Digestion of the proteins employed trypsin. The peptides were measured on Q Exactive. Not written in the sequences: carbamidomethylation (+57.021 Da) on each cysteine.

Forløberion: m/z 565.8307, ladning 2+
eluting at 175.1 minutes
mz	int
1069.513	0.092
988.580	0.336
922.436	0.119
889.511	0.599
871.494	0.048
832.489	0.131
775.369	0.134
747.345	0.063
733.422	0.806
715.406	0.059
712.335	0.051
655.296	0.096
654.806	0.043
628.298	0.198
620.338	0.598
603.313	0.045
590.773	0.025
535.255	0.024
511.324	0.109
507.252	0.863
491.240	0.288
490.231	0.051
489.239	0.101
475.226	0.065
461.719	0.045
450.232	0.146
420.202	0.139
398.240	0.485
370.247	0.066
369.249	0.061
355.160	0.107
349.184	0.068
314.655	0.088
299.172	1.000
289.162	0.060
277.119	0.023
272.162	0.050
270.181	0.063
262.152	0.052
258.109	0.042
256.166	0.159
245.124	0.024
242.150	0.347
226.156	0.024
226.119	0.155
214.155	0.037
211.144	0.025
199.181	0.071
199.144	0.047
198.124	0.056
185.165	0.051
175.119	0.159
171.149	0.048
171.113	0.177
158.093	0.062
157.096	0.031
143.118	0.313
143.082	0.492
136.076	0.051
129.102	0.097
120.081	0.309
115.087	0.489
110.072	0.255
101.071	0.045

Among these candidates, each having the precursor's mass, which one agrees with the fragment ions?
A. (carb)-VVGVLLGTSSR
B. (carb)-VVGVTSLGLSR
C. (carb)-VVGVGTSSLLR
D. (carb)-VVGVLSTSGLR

Candidate A. Number of matched b and y ions: 15 for A, 10 for B, 9 for C and 11 for D.

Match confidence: 90%
Fragment ions: 115.087 (a1) | 129.102 (int. VG-CO) | 143.082 (b1) | 143.118 (int. LG-CO) | 157.096 (int. VG) | 158.093 (y1-NH3) | 171.113 (int. LG) | 175.119 (y1) | 214.155 (a2) | 242.150 (b2) | 245.124 (y2-NH3) | 256.166 (int. VGV) | 262.152 (y2) | 270.181 (int. GVL) | 272.162 (int. LGT) | 299.172 (b3) | 349.184 (y3) | 369.249 (int. VGVL) | 370.247 (a4) | 398.240 (b4) | 450.232 (y4) | 489.239 (y5-H2O) | 490.231 (y5-NH3) | 507.252 (y5) | 511.324 (b5) | 603.313 (y6-NH3) | 620.338 (y6) | 715.406 (y7-H2O) | 733.422 (y7) | 832.489 (y8) | 871.494 (y9-H2O) | 889.511 (y9) | 988.580 (y10)